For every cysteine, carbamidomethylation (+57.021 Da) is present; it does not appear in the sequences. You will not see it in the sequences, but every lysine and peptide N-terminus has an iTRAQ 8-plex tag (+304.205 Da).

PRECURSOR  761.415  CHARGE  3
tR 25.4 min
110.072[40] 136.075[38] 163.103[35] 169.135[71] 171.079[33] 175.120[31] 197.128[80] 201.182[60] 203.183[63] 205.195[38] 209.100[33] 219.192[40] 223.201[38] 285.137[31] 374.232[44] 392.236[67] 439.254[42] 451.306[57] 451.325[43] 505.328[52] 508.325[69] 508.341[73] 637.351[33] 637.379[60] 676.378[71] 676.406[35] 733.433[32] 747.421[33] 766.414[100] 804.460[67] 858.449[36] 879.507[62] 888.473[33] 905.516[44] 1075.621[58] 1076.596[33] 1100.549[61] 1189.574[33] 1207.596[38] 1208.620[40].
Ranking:
  SLGNAGTSGSAPVLEEGK [almost certain, 99%]
Calculated mass: 2281.2375 Da
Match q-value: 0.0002
Protein: Solute carrier family 34 member 3 (SLC34A3, A0ABI8AKK1)
Neutral mass: 2281.223 Da
Annotation:
- int. PVLE, 439.254
- y1+, 451.325
- b2+, 505.328
- y2+, 508.341
- y10-NH3++, 637.351
- y3+, 637.379
- b4+, 676.406
- b5+, 747.421
- y4+, 766.414
- b6+, 804.460
- y5+, 879.507
- b7-NH3+, 888.473
- b7+, 905.516
- y7+, 1075.621

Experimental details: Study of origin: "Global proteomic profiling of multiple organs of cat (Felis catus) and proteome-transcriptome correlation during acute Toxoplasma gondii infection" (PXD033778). The sample was sourced from Felis catus. Sample conditions: time: 7 days post-infection. Proteins were subjected to digestion with trypsin. Spectra were acquired on TripleTOF 5600.